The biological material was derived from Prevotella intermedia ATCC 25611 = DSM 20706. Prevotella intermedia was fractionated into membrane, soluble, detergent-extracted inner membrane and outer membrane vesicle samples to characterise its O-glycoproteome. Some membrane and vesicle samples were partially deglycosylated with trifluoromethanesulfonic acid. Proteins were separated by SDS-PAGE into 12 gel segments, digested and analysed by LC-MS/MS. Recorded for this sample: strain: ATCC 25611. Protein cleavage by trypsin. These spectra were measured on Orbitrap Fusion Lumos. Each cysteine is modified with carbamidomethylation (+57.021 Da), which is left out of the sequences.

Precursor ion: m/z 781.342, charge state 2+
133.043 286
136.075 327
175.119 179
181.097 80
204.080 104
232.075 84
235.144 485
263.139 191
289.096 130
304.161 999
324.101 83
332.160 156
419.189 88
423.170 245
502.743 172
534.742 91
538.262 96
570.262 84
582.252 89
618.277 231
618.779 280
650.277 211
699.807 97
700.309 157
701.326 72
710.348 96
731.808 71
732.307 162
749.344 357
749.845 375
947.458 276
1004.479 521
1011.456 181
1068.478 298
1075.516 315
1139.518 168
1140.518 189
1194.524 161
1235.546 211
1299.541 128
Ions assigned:
m/z 175.119: y1 +R
m/z 304.161: y2 +E
m/z 419.189: y3 +D
m/z 582.252: y4 +Y
m/z 710.348: y5 +K
m/z 1011.456: y8 +PGM[Oxidation]
m/z 1068.478: y9 +G
m/z 534.742: y9²⁺
m/z 1139.518: y10 +A
m/z 570.262: y10²⁺
m/z 1299.541: y11 +C
m/z 650.277: y11²⁺
m/z 731.808: y12²⁺ +Y
m/z 263.139: b2 +VY
m/z 423.170: b3 +C
m/z 947.458: y8-CH4SO
m/z 1004.479: y9-CH4SO
m/z 502.743: y9-CH4SO²⁺
m/z 1075.516: y10-CH4SO
m/z 538.262: y10-CH4SO²⁺
m/z 1235.546: y11-CH4SO
m/z 618.277: y11-CH4SO²⁺
m/z 699.807: y12-CH4SO²⁺
m/z 1194.524: b11-CH4SO
m/z 235.144: a2
m/z 749.344: precursor-CH4SO²⁺
m/z 204.080: internal-CA-CO
m/z 232.075: internal-CA
m/z 289.096: internal-CAG
m/z 324.101: internal-YC
m/z 133.043: Imm-C(cam)
m/z 136.075: Imm-Y
m/z 618.779: y11-CH4SO²⁺ iso1
m/z 700.309: y12-CH4SO²⁺ iso1
m/z 749.845: precursor-CH4SO²⁺ iso1
m/z 1140.518: y10 iso1
Proposed peptides:
1) VYCAGPGM[Oxidation]KYDER [99%]
Monoisotopic mass: 1560.6701 Da
Intensity explained: 94%
Backbone bonds with an ion: 10 of 12
Neutral mass: 1560.669 Da